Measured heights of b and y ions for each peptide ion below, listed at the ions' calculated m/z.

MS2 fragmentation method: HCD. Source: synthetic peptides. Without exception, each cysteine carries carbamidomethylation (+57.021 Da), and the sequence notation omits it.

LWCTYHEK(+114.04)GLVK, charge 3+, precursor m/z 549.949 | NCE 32
* 147.11 -> 270 [y1]
* 246.18 -> 150 [y2]
* 300.17 -> 170 [b2]
* 416.29 -> 60 [y4]
* 462.77 -> 90 [y7++]
* 544.30 -> 70 [y8++]
* 594.82 -> 120 [y9++]
* 658.42 -> 110 [y5]
* 674.84 -> 999 [y10++]
* 767.88 -> 400 [y11++]
* 787.47 -> 130 [y6]
* 924.53 -> 180 [y7]
* 1087.59 -> 80 [y8]
* 1188.64 -> 80 [y9]

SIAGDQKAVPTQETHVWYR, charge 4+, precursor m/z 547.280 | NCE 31
* 175.12 -> 120 [y1]
* 201.12 -> 360 [b2]
* 272.16 -> 30 [b3]
* 338.18 -> 50 [y2]
* 380.70 -> 60 [y5++]
* 431.22 -> 70 [y6++]
* 439.55 -> 90 [y10+++]
* 495.74 -> 20 [y7++]
* 524.26 -> 180 [y3]
* 559.77 -> 50 [y8++]
* 581.64 -> 30 [y14+++]
* 598.82 -> 20 [b12++]
* 610.30 -> 100 [y9++]
* 619.98 -> 50 [y15+++]
* 623.33 -> 130 [y4]
* 638.99 -> 180 [y16+++]
* 658.82 -> 789 [y10++]
* 662.67 -> 999 [y17+++]
* 663.34 -> 669 [b13++]
* 700.36 -> 70 [b7]
* 708.36 -> 130 [y11++]
* 713.86 -> 20 [b14++]
* 743.88 -> 90 [y12++]
* 760.39 -> 100 [y5]
* 771.40 -> 110 [b8]
* 807.92 -> 100 [y13++]
* 861.44 -> 90 [y6]
* 870.47 -> 20 [b9]
* 990.48 -> 80 [y7]
* 1118.54 -> 50 [y8]
* 1316.64 -> 40 [y10]

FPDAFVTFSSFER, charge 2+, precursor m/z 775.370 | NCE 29
* 175.12 -> 60 [y1]
* 245.13 -> 60 [b2]
* 360.16 -> 170 [b3]
* 431.19 -> 390 [b4]
* 538.26 -> 50 [y4]
* 578.26 -> 160 [b5]
* 625.29 -> 230 [y5]
* 677.33 -> 50 [b6]
* 701.84 -> 380 [y12++]
* 772.36 -> 280 [y6]
* 873.41 -> 999 [y7]
* 972.48 -> 649 [y8]
* 1119.55 -> 440 [y9]
* 1190.58 -> 240 [y10]
* 1305.61 -> 310 [y11]
* 1402.66 -> 60 [y12]

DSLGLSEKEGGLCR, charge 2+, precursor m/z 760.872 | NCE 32
* 175.12 -> 190 [y1]
* 203.07 -> 230 [b2]
* 316.15 -> 160 [b3]
* 335.15 -> 90 [y2]
* 373.17 -> 839 [b4]
* 410.21 -> 90 [y7++]
* 448.23 -> 30 [y3]
* 474.73 -> 30 [y8++]
* 486.26 -> 110 [b5]
* 505.26 -> 90 [y4]
* 518.25 -> 290 [y9++]
* 562.28 -> 619 [y5]
* 573.29 -> 40 [b6]
* 574.79 -> 210 [y10++]
* 603.30 -> 609 [y11++]
* 659.84 -> 380 [y12++]
* 691.32 -> 609 [y6]
* 702.33 -> 20 [b7]
* 703.36 -> 340 [y13++]
* 819.41 -> 529 [y7]
* 948.46 -> 350 [y8]
* 959.47 -> 60 [b9]
* 1035.49 -> 999 [y9]
* 1148.57 -> 140 [y10]
* 1205.59 -> 390 [y11]
* 1318.68 -> 20 [y12]

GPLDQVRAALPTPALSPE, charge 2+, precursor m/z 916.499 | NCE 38
* 148.06 -> 30 [y1]
* 155.08 -> 40 [b2]
* 245.11 -> 999 [y2]
* 268.17 -> 20 [b3]
* 332.15 -> 160 [y3]
* 383.19 -> 30 [b4]
* 454.75 -> 20 [b9++]
* 511.29 -> 10 [b10++]
* 559.82 -> 30 [b11++]
* 610.34 -> 20 [b12++]
* 613.32 -> 30 [y6]
* 766.42 -> 40 [b7]
* 837.46 -> 30 [b8]
* 908.49 -> 90 [b9]
* 1021.58 -> 200 [b10]
* 1118.63 -> 10 [b11]
* 1219.68 -> 90 [b12]
* 1222.68 -> 10 [y12]
* 1387.77 -> 40 [b14]
* 1500.85 -> 20 [b15]
* 1587.89 -> 30 [b16]

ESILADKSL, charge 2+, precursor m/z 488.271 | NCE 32
* 132.10 -> 90 [y1]
* 217.08 -> 250 [b2]
* 323.69 -> 60 [y6++]
* 330.17 -> 150 [b3]
* 347.23 -> 190 [y3]
* 462.26 -> 420 [y4]
* 533.29 -> 999 [y5]
* 646.38 -> 649 [y6]
* 759.46 -> 110 [y7]
* 844.44 -> 40 [b8]

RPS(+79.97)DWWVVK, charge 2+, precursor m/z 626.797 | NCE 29
* 147.11 -> 699 [y1]
* 246.18 -> 699 [y2]
* 254.16 -> 999 [b2]
* 345.25 -> 190 [y3]
* 454.68 -> 130 [b6++]
* 536.19 -> 200 [b4]
* 717.41 -> 200 [y5]
* 722.27 -> 160 [b5]
* 908.35 -> 300 [b6]
* 999.43 -> 150 [y7]
* 1007.41 -> 500 [b7]
* 1106.48 -> 180 [b8]

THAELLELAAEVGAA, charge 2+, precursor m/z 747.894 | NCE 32
* 161.09 -> 140 [y2]
* 218.11 -> 90 [y3]
* 239.11 -> 70 [b2]
* 317.18 -> 200 [y4]
* 397.71 -> 130 [b7++]
* 439.19 -> 120 [b4]
* 454.25 -> 549 [b8++]
* 489.77 -> 999 [b9++]
* 525.28 -> 460 [b10++]
* 552.28 -> 170 [b5]
* 589.81 -> 110 [b11++]
* 665.36 -> 170 [b6]
* 794.40 -> 549 [b7]
* 907.49 -> 539 [b8]
* 978.53 -> 490 [b9]
* 1049.56 -> 340 [b10]
* 1178.61 -> 420 [b11]
* 1277.67 -> 90 [b12]

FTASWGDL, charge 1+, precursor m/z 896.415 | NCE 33
* 132.10 -> 169 [y1]
* 247.13 -> 366 [y2]
* 249.12 -> 999 [b2]
* 304.15 -> 267 [y3]
* 320.16 -> 155 [b3]
* 407.19 -> 676 [b4]
* 490.23 -> 915 [y4]
* 577.26 -> 211 [y5]
* 593.27 -> 155 [b5]
* 648.30 -> 113 [y6]
* 765.32 -> 155 [b7]

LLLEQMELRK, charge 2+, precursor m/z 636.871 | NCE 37
* 147.11 -> 150 [y1]
* 227.18 -> 969 [b2]
* 303.21 -> 130 [y2]
* 340.26 -> 80 [b3]
* 402.72 -> 40 [y6++]
* 416.30 -> 300 [y3]
* 467.24 -> 70 [y7++]
* 523.79 -> 160 [y8++]
* 545.34 -> 200 [y4]
* 580.33 -> 50 [y9++]
* 676.38 -> 430 [y5]
* 804.44 -> 709 [y6]
* 933.48 -> 849 [y7]
* 1046.57 -> 999 [y8]
* 1159.65 -> 120 [y9]